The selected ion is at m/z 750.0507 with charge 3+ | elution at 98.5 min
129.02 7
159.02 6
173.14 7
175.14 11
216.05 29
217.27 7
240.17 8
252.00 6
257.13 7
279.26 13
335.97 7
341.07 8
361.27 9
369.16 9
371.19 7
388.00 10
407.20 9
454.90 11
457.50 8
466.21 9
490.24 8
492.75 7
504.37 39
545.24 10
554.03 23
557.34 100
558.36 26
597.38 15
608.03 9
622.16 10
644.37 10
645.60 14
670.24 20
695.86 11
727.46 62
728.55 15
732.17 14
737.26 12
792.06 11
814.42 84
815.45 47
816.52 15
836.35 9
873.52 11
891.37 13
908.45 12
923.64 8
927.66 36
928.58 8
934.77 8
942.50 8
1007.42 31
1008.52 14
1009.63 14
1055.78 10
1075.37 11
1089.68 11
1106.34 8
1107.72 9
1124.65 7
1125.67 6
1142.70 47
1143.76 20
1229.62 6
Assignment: FMQQMAGNVVSQLSGLPVWR
Est. probability: 99%
Next best: none in contention
Formula: C100H158N28O27S2
Calculated monoisotopic mass: 2247.1293 Da
Share of listed intensity explained: 69%
Cleavages seen: 14 of 19
Taxon: Mus musculus
Ion assignments:
129.02 7 unknown
159.02 6 W immonium
173.14 7 unknown
175.14 11 y1
216.05 29 unknown
217.27 7 unknown
240.17 8 unknown
252.00 6 unknown
257.13 7 unknown
279.26 13 b2 or y4++
335.97 7 y5++
341.07 8 unknown
361.27 9 y2
369.16 9 unknown
371.19 7 unknown
388.00 10 unknown
407.20 9 b3
454.90 11 b8++
457.50 8 unknown
466.21 9 unknown
490.24 8 unknown
492.75 7 unknown
504.37 39 b9++
545.24 10 unknown
554.03 23 b10++
557.34 100 y4
558.36 26 y4 M+1
597.38 15 b11++
608.03 9 unknown
622.16 10 unknown
644.37 10 unknown
645.60 14 unknown
670.24 20 y5
695.86 11 unknown
727.46 62 y6
728.55 15 y6 M+1
732.17 14 unknown
737.26 12 b6
792.06 11 y15++
814.42 84 y7
815.45 47 y7 M+1
816.52 15 unknown
836.35 9 unknown
873.52 11 unknown
891.37 13 b8-NH3
908.45 12 b8
923.64 8 unknown
927.66 36 y8
928.58 8 y8 M+1
934.77 8 unknown
942.50 8 unknown
1007.42 31 b9
1008.52 14 b9 M+1
1009.63 14 unknown
1055.78 10 y9
1075.37 11 unknown
1089.68 11 unknown
1106.34 8 b10
1107.72 9 unknown
1124.65 7 y10-H2O
1125.67 6 unknown
1142.70 47 y10
1143.76 20 y10 M+1
1229.62 6 unknown

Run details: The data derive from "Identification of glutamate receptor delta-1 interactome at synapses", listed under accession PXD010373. Sample species: Mus musculus. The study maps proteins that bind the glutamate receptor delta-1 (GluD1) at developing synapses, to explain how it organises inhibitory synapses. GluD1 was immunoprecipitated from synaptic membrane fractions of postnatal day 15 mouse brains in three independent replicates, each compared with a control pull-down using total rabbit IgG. Sample details: strain: Swiss; material: brain synaptic membrane fraction; time: postnatal day 15; extract: immunoprecipitation, on-bead tryptic digest. Proteolysis: trypsin. Mass spectrometer: Orbitrap Fusion Lumos. Fragmentation method: HCD. Fragments were measured at unit resolution, so match them within 0.5 m/z.